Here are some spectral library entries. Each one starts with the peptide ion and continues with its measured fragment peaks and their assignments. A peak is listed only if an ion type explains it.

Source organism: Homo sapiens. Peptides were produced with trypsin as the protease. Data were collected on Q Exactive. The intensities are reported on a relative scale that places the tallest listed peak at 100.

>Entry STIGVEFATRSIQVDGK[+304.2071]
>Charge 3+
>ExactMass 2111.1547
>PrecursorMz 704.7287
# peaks
> 270.181 ... 12 int IGV
> 284.160 ... 26 b3-H2O
> 305.213 ... 11 whole tag
> 341.182 ... 17 b4-H2O
> 359.193 ... 35 b4
> 399.223 ... 7 int IGVE
> 430.265 ... 9 a5
> 458.260 ... 8 b5
> 508.340 ... 100 y2
> 623.367 ... 83 y3
> 722.435 ... 55 y4
> 763.437 ... 17 y11(2+)
> 850.493 ... 11 y5
> 906.000 ... 14 y14(2+)
> 1262.665 ... 36 b12
ID confidence: 0.99

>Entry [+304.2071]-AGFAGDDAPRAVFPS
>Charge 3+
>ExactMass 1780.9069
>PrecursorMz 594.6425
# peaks
> 350.170 ... 26 y3
> 433.272 ... 27 b2
> 552.345 ... 15 a3
> 580.340 ... 100 b3
> 651.377 ... 34 b4
> 773.428 ... 65 y7
> 790.410 ... 42 b13(2+)
> 823.424 ... 33 b6
> 938.454 ... 85 b7
ID confidence: 0.99